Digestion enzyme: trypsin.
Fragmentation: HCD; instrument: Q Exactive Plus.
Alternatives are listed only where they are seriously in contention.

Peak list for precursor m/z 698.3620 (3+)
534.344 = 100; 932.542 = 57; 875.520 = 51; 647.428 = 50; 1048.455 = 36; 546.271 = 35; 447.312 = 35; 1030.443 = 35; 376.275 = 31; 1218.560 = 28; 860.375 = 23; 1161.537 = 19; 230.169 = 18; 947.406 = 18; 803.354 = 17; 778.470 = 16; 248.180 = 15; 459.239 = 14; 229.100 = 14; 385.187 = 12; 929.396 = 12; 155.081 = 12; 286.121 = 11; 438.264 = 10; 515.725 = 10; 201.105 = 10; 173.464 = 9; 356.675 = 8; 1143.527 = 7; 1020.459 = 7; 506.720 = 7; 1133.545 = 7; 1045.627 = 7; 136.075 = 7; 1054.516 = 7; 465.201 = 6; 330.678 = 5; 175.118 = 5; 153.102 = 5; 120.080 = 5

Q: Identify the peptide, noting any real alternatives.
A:
1. [TMT6plex]-NDSPC[Carbamidomethyl]GSTIGPMLSAK[TMT6plex], probability 99%

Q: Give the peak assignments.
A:
  155.081 GP internal
  201.105 PM-CO internal
  229.100 PM internal
  230.169 tag ion
  286.121 GPM internal
  376.275 y1
  438.264 y6^2+
  447.312 y2
  459.239 b2
  534.344 y3
  546.271 b3
  647.428 y4
  778.470 y5
  803.354 b5
  860.375 b6
  875.520 y6
  929.396 b7-H2O
  932.542 y7
  947.406 b7
  1020.459 a8
  1030.443 b8-H2O
  1045.627 y8
  1048.455 b8
  1133.545 a9
  1143.527 b9-H2O
  1161.537 b9
  1218.560 b10